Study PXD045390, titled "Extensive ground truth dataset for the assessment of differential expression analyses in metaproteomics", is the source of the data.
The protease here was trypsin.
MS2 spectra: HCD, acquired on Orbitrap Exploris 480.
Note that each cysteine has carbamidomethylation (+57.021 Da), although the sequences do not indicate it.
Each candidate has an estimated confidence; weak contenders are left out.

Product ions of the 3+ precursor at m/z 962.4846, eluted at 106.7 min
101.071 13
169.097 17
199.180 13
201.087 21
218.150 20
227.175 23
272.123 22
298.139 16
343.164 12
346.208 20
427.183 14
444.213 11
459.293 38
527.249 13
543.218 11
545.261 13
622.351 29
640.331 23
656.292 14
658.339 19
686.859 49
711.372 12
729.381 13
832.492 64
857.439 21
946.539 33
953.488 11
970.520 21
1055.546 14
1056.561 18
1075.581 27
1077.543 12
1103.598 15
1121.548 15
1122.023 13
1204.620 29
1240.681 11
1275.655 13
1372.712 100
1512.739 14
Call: AEAATTLAQLGGNADQPAEENPLYLQAK selected as M+1, probability 90%
PTMs: none
Molecular formula: C124H198N34O45
Monoisotopic mass: 2883.4250 Da
Intensity explained: 82%
Observed mass: 2884.432 Da (M+1 peak)
Peak labels: y2 218.150, y3 346.208, y4 459.293, y5 622.351, y7 832.492, y8 946.539, y9 1075.581, y10 1204.620, y11 1275.655, y12 1372.712, y12(2+) 686.859, b2 201.087, b3 272.123, b4 343.164, b5 444.213, b6 545.261, b7 658.339, b8 729.381, b9 857.439, b10 970.520, b16 1512.739, b6-H2O 527.249, b7-H2O 640.331, b8-H2O 711.372, b10-NH3 953.488, internal-PA 169.097, internal-PAE 298.139, internal-PAEE 427.183, imm. Q 101.071